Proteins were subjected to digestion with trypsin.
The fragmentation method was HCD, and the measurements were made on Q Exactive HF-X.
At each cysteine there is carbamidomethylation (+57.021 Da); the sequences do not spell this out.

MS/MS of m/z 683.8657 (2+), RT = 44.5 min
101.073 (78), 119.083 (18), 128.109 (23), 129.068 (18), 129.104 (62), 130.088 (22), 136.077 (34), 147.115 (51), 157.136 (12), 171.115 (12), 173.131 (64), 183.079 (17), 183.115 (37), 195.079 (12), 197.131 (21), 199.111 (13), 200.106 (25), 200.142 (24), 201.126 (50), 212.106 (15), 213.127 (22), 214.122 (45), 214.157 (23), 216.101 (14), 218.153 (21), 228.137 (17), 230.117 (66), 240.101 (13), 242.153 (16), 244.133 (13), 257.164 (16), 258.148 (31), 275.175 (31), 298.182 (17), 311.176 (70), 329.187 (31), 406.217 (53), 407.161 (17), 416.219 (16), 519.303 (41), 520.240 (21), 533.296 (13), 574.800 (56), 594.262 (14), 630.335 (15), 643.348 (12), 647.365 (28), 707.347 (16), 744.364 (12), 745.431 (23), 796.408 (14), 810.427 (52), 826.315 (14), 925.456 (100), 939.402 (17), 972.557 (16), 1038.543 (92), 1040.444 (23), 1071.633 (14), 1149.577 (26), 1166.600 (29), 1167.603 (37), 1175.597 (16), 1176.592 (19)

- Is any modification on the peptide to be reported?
  No, nothing to report.

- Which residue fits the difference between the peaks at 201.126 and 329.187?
  Difference 128.061, in line with glutamine (Q) (residue mass 128.059).

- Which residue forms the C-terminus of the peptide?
  Lysine [K].

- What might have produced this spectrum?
  VTQLDYQLMQK
Confidence: 99%

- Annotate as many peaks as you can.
  y_1 (147.115) | y_2 (275.175) | y_3 (406.217) | y_4 (519.303) | y_5 (647.365) | y_6 (810.427) | y_7 (925.456) | y_8 (1038.543) | y_9 (1166.600) | b_2 (201.126) | b_3 (329.187) | y_1-H2O (129.104) | y_1-NH3 (130.088) | y_2-H2O (257.164) | y_2-NH3 (258.148) | y_5-NH3 (630.335) | y_9-NH3 (1149.577) | y_9-H2O++ (574.800) | b_2-H2O (183.115) | b_3-H2O (311.176) | a_2 (173.131) | int TQ-H2O (212.106) | int QL-CO (214.157) | int TQ (230.117) | int QL (242.153) | int DYQ (407.161) | imm. Q (101.073) | imm. Y (136.077) | y_9 isotope (1167.603)

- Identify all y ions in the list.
  y1, y2, y3, y4, y5, y6, y7, y8 and y9.